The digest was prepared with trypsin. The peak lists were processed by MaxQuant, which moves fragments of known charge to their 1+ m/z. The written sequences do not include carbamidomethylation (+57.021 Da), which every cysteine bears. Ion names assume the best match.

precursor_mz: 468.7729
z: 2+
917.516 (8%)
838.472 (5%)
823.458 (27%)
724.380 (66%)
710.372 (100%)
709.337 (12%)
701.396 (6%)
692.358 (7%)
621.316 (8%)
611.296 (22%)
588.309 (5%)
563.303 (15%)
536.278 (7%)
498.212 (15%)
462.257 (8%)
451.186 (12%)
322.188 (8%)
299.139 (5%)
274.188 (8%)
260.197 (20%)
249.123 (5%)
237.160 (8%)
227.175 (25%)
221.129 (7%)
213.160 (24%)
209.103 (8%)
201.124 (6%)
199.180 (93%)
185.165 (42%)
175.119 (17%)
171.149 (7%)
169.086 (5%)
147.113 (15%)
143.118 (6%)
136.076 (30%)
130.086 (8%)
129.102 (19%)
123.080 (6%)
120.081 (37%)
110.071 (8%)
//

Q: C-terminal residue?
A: Lysine (K).

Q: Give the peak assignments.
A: 710.372 is y6 | 199.180 is a2 | 120.081 is imm F | 823.458 is y7 | 227.175 is b2 | 260.197 is y2 | 129.102 is y1-H2O | 563.303 is y5 | 147.113 is y1 | 451.186 is internal FTSD | 462.257 is y4 | 130.086 is y1-NH3 | 692.358 is y6-H2O | 221.129 is internal FT-CO | 249.123 is internal FT

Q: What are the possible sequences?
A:
#1 IIFTSDLK (99%)

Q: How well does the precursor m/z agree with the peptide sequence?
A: Calc. m/z 468.7737, error -1.6 ppm.

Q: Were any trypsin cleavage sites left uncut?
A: It has none.

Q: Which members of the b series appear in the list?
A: b2.

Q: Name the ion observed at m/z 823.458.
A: m/z 823.458 represents y7, namely the last 7 residues (IFTSDLK), charge 1+.